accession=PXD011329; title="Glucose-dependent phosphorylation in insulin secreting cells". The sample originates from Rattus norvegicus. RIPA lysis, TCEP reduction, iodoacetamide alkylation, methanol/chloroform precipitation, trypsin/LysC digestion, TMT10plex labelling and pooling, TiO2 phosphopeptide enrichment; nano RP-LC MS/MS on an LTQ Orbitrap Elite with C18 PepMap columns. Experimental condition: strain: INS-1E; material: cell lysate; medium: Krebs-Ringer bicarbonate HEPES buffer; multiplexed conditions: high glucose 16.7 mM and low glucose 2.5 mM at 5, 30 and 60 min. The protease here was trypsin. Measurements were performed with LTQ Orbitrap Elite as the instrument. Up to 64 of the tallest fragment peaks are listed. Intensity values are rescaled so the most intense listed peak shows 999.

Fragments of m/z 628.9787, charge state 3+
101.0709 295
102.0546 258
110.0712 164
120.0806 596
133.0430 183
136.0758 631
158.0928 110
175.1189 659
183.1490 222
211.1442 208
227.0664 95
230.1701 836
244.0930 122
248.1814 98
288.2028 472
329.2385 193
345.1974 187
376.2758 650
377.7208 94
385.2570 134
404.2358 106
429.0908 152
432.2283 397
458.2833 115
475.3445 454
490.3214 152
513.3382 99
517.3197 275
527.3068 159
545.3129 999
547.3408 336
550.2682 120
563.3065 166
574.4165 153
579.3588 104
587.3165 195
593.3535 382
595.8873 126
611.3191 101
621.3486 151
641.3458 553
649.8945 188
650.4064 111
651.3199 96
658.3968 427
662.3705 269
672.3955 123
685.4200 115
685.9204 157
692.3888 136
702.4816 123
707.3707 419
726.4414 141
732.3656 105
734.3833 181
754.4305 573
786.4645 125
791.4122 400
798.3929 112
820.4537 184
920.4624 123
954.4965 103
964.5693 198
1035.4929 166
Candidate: [+229.1629]-DSLLQDGEFTM[+15.9949]DLR
Match confidence: 0.99
Mods: a TMT 6/10/11-plex tag on the N-terminus and oxidation on M11; Elemental formula: C77[13C]4H130N19[15N]O29S; Theoretical neutral mass: 1883.9138 Da; Mass error: +0.3 ppm; Explained intensity: 40%; Cleavages seen: 9 of 13; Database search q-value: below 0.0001; From protein: Profilin-1 (Pfn1, P62963); Organism: Rattus norvegicus; Precursor neutral mass: 1883.914 Da; Order not shown by the fragments: D6-F9, M11-D12
Ions assigned: 175.1189 y1 +R, 288.2028 y2 +L, 550.2682 y4 +M[+15.9949]D, 651.3199 y5 +T, 345.1974 b1 +[+229.1629]-D, 432.2283 b2 +S, 545.3129 b3 +L, 658.3968 b4 +L, 786.4645 b5 +Q, 158.0928 y1-NH3, 587.3165 y5-CH4SO, 734.3833 y6-CH4SO, 527.3068 b3-H2O, 404.2358 a2, 517.3197 a3, 101.0709 immonium Q, 102.0546 immonium E, 120.0806 immonium F, 230.1701 tag ion